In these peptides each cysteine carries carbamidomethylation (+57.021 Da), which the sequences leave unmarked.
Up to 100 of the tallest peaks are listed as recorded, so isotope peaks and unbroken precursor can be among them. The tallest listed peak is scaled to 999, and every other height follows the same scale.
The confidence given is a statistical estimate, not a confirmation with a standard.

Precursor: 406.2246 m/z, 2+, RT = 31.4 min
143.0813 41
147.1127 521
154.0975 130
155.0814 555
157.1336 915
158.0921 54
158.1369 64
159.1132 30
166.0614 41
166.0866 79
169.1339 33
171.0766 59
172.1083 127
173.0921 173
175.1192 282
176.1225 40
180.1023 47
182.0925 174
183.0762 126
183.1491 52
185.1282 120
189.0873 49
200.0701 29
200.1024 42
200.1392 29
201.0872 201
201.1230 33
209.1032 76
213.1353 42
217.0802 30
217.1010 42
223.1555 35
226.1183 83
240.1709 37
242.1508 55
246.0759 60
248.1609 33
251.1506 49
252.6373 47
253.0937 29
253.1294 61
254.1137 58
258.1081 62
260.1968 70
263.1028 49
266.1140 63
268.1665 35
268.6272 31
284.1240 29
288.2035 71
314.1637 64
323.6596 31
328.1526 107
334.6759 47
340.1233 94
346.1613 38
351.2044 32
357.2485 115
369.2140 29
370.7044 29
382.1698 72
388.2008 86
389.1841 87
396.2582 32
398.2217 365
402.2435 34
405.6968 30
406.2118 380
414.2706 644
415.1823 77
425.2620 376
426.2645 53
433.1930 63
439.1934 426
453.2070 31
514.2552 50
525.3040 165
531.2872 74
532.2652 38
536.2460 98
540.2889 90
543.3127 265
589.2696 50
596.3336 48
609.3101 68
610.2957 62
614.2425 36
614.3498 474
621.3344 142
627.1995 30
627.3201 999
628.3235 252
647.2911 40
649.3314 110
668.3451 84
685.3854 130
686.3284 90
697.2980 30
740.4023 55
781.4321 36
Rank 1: AISDHIR, 99%
Modifications: none
Chemical formula: C34H58N12O11
Monoisotopic mass: 810.4348 Da
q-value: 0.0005
Source protein: Malate dehydrogenase, cytoplasmic (Mdh1, O88989)
Location: 249-255
Organism: Rattus norvegicus
Peak assignments: 175.1192 y(1)+; 288.2035 y(2)+; 425.2620 y(3)+; 540.2889 y(4)+; 627.3201 y(5)+; 314.1637 y(5)++; 740.4023 y(6)+; 370.7044 y(6)++; 185.1282 b(2)+; 158.0921 y(1)-NH3+; 609.3101 y(5)-H2O+; 610.2957 y(5)-NH3+; 157.1336 a(2)+; 340.1233 int SDH; 453.2070 int ISDH; 158.1369 a(2)+ 13C; 176.1225 y(1)+ 13C; 426.2645 y(3)+ 13C; 628.3235 y(5)+ 13C

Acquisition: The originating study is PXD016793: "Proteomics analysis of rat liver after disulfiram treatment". Derived from Rattus norvegicus. Sample conditions: strain: Sprague-Dawley; material: liver; treatment: none (standard diet alone); dose: 0 mg/kg body weight; medium: standard diet; time: 12 weeks. Enzyme used for proteolysis: trypsin. The instrument in this experiment was Q Exactive; ions were fragmented by HCD.